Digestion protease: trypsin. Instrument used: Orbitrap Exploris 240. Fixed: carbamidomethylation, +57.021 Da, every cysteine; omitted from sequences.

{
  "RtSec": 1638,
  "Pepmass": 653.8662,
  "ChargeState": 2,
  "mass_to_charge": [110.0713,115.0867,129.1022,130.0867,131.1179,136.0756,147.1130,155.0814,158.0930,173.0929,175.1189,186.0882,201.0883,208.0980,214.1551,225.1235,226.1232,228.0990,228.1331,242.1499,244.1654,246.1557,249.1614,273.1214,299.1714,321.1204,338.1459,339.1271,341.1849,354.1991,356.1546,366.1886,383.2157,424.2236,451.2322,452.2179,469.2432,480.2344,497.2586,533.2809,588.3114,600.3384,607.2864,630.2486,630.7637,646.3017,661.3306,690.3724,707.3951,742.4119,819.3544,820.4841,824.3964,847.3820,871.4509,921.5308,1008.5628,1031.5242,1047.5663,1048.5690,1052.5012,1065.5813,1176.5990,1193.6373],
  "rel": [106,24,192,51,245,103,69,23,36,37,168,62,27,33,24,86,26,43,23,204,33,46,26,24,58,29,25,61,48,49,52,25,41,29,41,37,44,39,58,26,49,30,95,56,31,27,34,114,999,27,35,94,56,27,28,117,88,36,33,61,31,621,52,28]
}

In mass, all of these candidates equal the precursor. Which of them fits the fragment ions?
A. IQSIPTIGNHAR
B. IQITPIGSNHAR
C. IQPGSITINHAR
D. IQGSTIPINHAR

The answer is D, IQGSTIPINHAR.

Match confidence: 0.99
Peak annotations:
175.1189	y1
246.1557	y2
383.2157	y3
497.2586	y4
707.3951	y6
354.1991	y6²⁺
820.4841	y7
921.5308	y8
1008.5628	y9
1065.5813	y10
1193.6373	y11
242.1499	b2
299.1714	b3
600.3384	b6
158.0930	y1-NH3
366.1886	y3-NH3
480.2344	y4-NH3
690.3724	y6-NH3
1047.5663	y10-H2O
225.1235	b2-NH3
469.2432	b5-H2O
214.1551	a2
186.0882	internal QG
228.1331	internal IN
273.1214	internal QGS
533.2809	internal PINHA
110.0713	imm H